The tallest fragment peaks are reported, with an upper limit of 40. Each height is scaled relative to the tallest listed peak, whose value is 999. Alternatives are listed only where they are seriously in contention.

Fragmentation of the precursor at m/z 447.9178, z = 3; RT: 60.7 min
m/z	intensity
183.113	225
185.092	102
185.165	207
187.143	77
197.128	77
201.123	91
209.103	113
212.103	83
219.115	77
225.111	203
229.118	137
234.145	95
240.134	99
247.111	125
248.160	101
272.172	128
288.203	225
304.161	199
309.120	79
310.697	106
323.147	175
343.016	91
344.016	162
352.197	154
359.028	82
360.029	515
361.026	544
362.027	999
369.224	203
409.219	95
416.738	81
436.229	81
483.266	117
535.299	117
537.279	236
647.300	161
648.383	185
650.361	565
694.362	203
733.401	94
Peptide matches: {"LVAHNLPNNPPR": "fairly high, 90%"}
Modifications: none
Precursor error: +0.2 ppm
Explained intensity: 18%
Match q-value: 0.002
Taxon: Chlorobaculum tepidum
Precursor neutral mass: 1340.732 Da
Termini: one end was not made by the enzyme
Stretches of unproven order: L1-N5, P7-N8, P11-R12
Fragment matches:
185.165 → a2
369.224 → y3
694.362 → y6
648.383 → b6
352.197 → y3-NH3
272.172 → y2
535.299 → b5
483.266 → y4

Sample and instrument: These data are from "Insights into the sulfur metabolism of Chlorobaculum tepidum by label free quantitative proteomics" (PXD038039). Taxonomy: Chlorobaculum tepidum TLS. Sample details: material: whole cell lysate; time: 20 hours post incubation. The proteins had been digested by trypsin. Fragmentation mode: HCD.